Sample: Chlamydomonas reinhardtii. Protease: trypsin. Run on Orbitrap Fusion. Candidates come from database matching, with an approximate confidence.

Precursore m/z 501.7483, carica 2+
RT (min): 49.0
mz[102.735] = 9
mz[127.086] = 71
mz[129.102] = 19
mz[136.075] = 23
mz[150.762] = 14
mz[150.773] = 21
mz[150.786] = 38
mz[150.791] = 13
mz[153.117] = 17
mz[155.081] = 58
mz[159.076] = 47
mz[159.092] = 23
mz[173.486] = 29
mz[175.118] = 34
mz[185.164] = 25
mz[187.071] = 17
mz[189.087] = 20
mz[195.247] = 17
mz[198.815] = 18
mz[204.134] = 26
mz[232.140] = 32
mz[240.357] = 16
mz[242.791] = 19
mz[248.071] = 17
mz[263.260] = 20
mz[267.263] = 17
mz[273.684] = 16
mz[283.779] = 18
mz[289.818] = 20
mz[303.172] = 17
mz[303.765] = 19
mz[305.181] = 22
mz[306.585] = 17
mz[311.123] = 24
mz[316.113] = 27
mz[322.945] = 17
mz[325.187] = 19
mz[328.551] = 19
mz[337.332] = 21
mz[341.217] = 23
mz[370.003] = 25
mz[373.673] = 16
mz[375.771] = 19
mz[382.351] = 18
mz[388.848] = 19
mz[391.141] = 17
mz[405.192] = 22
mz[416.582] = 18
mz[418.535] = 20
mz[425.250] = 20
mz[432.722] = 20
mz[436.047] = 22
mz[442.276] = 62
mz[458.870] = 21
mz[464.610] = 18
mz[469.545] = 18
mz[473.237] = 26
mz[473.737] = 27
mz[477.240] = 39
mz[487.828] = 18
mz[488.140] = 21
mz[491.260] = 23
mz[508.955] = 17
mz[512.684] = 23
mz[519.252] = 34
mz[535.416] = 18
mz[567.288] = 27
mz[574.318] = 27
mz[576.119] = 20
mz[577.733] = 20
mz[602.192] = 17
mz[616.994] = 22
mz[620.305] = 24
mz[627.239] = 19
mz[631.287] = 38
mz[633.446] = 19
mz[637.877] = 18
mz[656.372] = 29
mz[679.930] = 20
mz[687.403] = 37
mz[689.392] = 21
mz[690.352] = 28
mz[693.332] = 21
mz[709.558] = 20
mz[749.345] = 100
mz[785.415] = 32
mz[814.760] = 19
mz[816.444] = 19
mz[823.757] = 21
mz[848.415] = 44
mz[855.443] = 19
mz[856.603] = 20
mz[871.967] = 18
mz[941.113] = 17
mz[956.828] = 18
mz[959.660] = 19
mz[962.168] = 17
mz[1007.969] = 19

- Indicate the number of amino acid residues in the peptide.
  9 amino acid residues.

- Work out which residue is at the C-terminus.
  Lysine, written K.

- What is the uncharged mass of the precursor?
  1001.482 Da, where the mass equals 2 times (m/z − 1.00728).

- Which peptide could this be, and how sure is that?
  GPVEEWASK
Match probability: 99%

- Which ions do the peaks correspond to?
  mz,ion
127.086,a2
129.102,y1-H2O
155.081,b2
159.092,immonium W
305.181,y3
473.237,y8 2+
473.737,y8 2+ isotope
491.260,y4
620.305,y5
749.345,y6
848.415,y7